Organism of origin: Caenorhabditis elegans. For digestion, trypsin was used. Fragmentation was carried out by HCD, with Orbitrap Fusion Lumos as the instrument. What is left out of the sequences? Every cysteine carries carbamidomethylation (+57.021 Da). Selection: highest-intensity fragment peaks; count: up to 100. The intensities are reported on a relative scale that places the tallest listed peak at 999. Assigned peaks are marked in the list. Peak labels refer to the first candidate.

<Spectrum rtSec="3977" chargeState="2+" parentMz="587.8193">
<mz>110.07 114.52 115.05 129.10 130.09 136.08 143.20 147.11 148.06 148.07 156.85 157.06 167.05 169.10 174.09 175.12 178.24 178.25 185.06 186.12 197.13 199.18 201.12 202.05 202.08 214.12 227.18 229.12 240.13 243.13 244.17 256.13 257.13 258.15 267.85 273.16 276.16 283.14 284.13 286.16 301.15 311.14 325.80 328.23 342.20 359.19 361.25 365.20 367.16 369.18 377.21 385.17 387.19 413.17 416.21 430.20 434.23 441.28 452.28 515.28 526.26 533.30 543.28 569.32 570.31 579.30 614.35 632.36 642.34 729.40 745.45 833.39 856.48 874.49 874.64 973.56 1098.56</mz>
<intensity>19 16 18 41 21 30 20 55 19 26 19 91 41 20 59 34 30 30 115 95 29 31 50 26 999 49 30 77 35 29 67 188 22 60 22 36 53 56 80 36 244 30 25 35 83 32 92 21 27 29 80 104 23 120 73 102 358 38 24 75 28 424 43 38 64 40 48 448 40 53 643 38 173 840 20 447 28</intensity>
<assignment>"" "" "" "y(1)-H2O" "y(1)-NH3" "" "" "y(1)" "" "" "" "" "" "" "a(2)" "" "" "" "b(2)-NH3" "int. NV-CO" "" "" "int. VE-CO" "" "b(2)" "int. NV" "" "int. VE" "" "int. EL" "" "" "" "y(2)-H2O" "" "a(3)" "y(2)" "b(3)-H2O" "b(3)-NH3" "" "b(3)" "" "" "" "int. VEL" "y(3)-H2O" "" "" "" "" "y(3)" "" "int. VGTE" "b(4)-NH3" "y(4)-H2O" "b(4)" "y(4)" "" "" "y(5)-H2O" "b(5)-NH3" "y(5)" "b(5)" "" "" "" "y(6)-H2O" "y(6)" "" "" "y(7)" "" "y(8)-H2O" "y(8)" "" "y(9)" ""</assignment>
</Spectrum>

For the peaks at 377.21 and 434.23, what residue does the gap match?
The step is 57.02; glycine (G) has residue mass 57.02 and matches it.

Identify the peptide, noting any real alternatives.
SNVELVVGTEK
Confidence in the match: 0.99

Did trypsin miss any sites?
None were missed.

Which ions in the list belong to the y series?
y1, y2, y3, y4, y5, y6, y7, y8 and y9.

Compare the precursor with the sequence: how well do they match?
Against the calculated m/z of 587.8193, the error is -0.1 ppm.

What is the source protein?
Kettin homolog (ketn-1, V6CLP5), residues 1414 to 1424.